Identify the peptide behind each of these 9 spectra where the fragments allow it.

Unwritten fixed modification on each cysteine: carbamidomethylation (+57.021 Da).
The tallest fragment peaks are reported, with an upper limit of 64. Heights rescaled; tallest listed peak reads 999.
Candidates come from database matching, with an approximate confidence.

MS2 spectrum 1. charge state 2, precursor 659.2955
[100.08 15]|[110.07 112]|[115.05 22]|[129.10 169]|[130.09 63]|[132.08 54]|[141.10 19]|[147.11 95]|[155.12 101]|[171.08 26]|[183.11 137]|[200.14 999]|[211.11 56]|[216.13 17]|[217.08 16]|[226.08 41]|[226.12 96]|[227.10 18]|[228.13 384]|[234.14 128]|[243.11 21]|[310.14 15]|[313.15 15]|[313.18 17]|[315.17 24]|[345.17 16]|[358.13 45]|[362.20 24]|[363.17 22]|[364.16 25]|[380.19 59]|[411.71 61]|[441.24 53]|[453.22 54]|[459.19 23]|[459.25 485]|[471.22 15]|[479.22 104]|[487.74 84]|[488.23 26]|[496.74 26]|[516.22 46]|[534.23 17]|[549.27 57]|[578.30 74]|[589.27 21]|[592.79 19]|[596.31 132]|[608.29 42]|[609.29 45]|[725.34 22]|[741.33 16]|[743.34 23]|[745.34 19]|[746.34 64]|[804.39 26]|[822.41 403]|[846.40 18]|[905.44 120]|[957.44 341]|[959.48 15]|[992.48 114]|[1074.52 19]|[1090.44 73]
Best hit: NLST(+79.97)PEHPQSK (prob. 99%)
Calculated mass: 1316.5762 Da
Neutral mass: 1316.576 Da
Interpreted peaks:
mz,ion
147.11,y1 +K
234.14,y2 +S
362.20,y3 +Q
459.25,y4 +P
596.31,y5 +H
822.41,y7 +PE
411.71,y7++
1090.44,y9 +ST(+79.97)
228.13,b2 +NL
315.17,b3 +S
129.10,y1-H2O
130.09,y1-NH3
216.13,y2-H2O
345.17,y3-NH3
441.24,y4-H2O
578.30,y5-H2O
905.44,y8-H3PO4
453.22,y8-H3PO4++
992.48,y9-H3PO4
496.74,y9-H3PO4++
211.11,b2-NH3
200.14,a2
226.12,int. PQ
227.10,int. PE
313.15,int. PQS
364.16,int. PEH
589.27,int. PEHPQ
110.07,immonium H

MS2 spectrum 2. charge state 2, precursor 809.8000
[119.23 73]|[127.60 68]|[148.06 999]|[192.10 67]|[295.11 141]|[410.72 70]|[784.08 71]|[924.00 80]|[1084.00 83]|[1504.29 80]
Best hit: no confident match
Neutral mass: 1617.585 Da

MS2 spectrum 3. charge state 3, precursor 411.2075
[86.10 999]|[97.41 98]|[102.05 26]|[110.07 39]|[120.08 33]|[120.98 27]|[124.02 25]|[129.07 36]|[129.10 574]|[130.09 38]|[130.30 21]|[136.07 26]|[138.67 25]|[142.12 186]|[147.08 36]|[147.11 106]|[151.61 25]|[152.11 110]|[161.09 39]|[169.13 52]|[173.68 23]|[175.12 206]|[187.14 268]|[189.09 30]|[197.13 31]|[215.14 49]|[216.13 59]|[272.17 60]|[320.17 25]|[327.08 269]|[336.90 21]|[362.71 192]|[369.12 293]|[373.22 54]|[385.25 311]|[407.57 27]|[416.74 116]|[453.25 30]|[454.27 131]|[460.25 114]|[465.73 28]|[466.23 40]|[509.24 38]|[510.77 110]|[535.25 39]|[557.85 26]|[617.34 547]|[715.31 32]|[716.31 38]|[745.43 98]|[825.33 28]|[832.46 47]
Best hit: LTSSKYS(+79.97)PIR (prob. 99%)
Calculated mass: 1230.6010 Da
Neutral mass: 1230.601 Da
Interpreted peaks:
mz,ion
175.12,y1 +R
385.25,y3 +PI
715.31,y5 +YS(+79.97)
465.73,y7++ +SK
509.24,y8++ +S
215.14,b2 +LT
454.27,y4-H3PO4
617.34,y5-H3PO4
745.43,y6-H3PO4
373.22,y6-H3PO4++
832.46,y7-H3PO4
416.74,y7-H3PO4++
460.25,y8-H3PO4++
510.77,y9-H3PO4++
197.13,b2-H2O
187.14,a2
161.09,int. TS-CO
189.09,int. TS
216.13,int. SK
466.23,int. SSKY
86.10,immonium L/I
136.07,immonium Y

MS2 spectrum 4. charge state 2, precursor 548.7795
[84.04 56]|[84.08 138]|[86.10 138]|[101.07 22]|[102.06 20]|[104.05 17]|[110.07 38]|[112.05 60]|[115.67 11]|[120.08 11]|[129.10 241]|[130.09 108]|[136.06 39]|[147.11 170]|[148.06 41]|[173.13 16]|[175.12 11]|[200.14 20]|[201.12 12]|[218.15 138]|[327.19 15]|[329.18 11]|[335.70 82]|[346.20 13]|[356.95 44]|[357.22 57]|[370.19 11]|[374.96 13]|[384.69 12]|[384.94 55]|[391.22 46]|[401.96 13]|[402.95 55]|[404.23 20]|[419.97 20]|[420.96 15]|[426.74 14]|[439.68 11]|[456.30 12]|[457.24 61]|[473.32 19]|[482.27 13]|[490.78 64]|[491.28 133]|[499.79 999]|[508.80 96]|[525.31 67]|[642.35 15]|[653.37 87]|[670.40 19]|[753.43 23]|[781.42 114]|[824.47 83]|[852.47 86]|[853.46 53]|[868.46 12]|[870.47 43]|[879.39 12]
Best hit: no confident match
Neutral mass: 1095.544 Da

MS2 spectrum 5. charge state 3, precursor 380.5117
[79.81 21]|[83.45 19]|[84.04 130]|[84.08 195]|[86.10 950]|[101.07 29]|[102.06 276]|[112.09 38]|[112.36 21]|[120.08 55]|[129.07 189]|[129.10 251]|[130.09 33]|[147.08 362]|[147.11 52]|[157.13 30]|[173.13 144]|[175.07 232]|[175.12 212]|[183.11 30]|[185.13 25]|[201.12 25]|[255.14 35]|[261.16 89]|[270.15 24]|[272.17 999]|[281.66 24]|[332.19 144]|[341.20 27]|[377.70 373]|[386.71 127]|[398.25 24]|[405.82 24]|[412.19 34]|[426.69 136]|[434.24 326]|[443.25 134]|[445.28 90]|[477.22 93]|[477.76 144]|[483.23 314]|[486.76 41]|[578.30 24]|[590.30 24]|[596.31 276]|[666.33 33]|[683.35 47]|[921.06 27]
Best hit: SSLAGRES(+79.97)PR (prob. 99%)
Calculated mass: 1138.5132 Da
Neutral mass: 1138.513 Da
Interpreted peaks:
mz,ion
175.12,y1 +R
272.17,y2 +P
426.69,y7++
483.23,y8++ +L
175.07,b2 +SS
255.14,y2-NH3
377.70,y7-H3PO4++
434.24,y8-H3PO4++
477.76,y9-H3PO4++
270.15,b3-H2O
683.35,b7-H2O
147.08,a2
101.07,int. AG-CO
129.07,int. AG
157.13,int. LA-CO
173.13,int. SL-CO
183.11,int. SL-H2O
185.13,int. LA
201.12,int. SL
398.25,int. LAGR
84.04,immonium E-H2O
86.10,immonium L/I
102.06,immonium E
112.09,immonium R-NH3

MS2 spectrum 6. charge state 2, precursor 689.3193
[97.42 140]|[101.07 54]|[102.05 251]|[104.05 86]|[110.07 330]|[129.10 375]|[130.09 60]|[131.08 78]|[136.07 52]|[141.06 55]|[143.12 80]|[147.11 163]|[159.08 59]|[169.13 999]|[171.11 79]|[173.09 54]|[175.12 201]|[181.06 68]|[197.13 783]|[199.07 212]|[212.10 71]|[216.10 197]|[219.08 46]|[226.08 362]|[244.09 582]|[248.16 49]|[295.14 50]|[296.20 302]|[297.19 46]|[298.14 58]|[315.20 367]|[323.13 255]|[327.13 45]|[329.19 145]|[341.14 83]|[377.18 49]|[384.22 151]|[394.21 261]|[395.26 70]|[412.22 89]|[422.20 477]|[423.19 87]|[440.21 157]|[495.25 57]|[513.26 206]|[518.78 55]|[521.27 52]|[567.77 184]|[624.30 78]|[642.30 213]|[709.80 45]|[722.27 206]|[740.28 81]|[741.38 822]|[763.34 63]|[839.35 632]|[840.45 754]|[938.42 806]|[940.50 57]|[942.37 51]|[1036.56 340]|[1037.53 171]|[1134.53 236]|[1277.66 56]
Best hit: ENPVVVEES(+79.97)PAK (prob. 99%)
Calculated mass: 1376.6225 Da
Neutral mass: 1376.624 Da
Interpreted peaks:
mz,ion
147.11,y1 +K
315.20,y3 +PA
740.28,y6 +EES(+79.97)
839.35,y7 +V
938.42,y8 +V
1134.53,y10 +PV
567.77,y10++
244.09,b2 +EN
341.14,b3 +P
440.21,b4 +V
129.10,y1-H2O
130.09,y1-NH3
297.19,y3-H2O
384.22,y4-H3PO4
513.26,y5-H3PO4
642.30,y6-H3PO4
722.27,y6-H2O
741.38,y7-H3PO4
840.45,y8-H3PO4
1036.56,y10-H3PO4
518.78,y10-H3PO4++
226.08,b2-H2O
323.13,b3-H2O
422.20,b4-H2O
423.19,b4-NH3
521.27,b5-H2O
102.05,a1
216.10,a2
412.22,a4
169.13,int. PV-CO
197.13,int. PV
212.10,int. NP
296.20,int. PVV
395.26,int. PVVV

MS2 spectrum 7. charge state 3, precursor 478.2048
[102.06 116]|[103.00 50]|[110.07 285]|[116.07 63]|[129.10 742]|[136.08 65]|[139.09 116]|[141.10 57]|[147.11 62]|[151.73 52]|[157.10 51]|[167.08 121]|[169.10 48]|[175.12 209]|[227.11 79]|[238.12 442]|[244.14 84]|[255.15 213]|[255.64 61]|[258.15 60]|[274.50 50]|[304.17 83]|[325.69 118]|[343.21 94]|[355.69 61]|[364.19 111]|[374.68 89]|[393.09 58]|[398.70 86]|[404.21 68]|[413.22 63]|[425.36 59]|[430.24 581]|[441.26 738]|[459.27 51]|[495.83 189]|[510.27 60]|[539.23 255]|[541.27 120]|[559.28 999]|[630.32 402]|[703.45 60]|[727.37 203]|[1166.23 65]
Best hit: SRS(+79.97)KS(+79.97)PAESAPR (prob. 95%)
Calculated mass: 1431.5909 Da
Neutral mass: 1431.593 Da
Interpreted peaks:
mz,ion
175.12,y1 +R
343.21,y3 +AP
430.24,y4 +S
559.28,y5 +E
630.32,y6 +A
727.37,y7 +P
364.19,y7++
244.14,b2 +SR
539.23,b4 +S(+79.97)K
255.15,y2-NH3
413.22,y4-NH3
541.27,y5-H2O
398.70,y8-H3PO4++
227.11,b2-NH3
441.26,b4-H3PO4
141.10,int. PA-CO
169.10,int. PA
102.06,immonium E

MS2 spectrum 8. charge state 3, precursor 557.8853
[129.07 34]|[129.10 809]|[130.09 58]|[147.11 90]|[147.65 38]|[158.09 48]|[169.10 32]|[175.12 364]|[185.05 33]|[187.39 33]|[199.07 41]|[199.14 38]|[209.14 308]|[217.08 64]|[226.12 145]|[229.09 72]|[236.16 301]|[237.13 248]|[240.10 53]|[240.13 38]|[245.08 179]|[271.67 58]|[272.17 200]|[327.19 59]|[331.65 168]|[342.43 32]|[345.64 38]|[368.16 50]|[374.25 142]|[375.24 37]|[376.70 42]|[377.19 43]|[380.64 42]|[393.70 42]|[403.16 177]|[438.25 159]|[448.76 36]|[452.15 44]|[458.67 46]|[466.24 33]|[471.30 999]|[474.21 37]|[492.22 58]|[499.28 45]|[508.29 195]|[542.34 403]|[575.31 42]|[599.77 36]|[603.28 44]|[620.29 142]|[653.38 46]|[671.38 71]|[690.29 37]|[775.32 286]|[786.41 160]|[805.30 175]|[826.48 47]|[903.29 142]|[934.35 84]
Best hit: HVAS(+79.97)DS(+79.97)EDEAPAKR (prob. 99%)
Calculated mass: 1670.6339 Da
Taxon: Xenopus tropicalis
Neutral mass: 1670.634 Da
Interpreted peaks:
mz,ion
175.12,y1 +R
374.25,y3 +AK
471.30,y4 +P
236.16,y4++
542.34,y5 +A
271.67,y5++
671.38,y6 +E
786.41,y7 +D
393.70,y7++
237.13,b2 +HV
158.09,y1-NH3
653.38,y6-H2O
327.19,y6-H2O++
377.19,b4-H3PO4
492.22,b5-H3PO4
903.29,b8-H3PO4
452.15,b8-H3PO4++
209.14,a2
169.10,int. AP
217.08,int. ED-CO
240.13,int. APA
245.08,int. ED

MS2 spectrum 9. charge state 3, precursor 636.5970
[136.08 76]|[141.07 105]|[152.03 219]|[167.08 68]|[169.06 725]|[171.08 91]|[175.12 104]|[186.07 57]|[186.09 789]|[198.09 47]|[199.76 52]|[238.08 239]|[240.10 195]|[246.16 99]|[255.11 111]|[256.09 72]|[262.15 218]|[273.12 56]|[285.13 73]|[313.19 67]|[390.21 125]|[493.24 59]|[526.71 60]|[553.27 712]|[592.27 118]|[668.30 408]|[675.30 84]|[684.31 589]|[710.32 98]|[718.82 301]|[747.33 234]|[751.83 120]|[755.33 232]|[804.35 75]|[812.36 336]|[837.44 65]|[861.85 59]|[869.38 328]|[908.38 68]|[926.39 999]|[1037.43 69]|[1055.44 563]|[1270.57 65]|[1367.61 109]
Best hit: GQSTS(+79.97)PSKEGGGSDYQSR (prob. 98%)
Calculated mass: 1906.7694 Da
Neutral mass: 1906.769 Da
Interpreted peaks:
mz,ion
175.12,y1 +R
262.15,y2 +S
390.21,y3 +Q
553.27,y4 +Y
668.30,y5 +D
755.33,y6 +S
812.36,y7 +G
869.38,y8 +G
926.39,y9 +G
1055.44,y10 +E
592.27,y11++ +K
1270.57,y12 +S
1367.61,y13 +P
684.31,y13++
861.85,y16++ +STS(+79.97)
186.09,b2 +GQ
273.12,b3 +S
908.38,y9-H2O
1037.43,y10-H2O
675.30,y13-H2O++
718.82,y14-H3PO4++
169.06,b2-NH3
255.11,b3-H2O
256.09,b3-NH3
313.19,int. PSK
136.08,immonium Y

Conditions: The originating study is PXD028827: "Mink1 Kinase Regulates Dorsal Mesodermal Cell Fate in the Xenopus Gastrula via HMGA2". The sample under study is from Xenopus tropicalis. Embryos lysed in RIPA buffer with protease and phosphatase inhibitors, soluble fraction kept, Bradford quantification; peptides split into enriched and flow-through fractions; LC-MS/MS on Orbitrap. Instrument | LTQ Orbitrap Elite.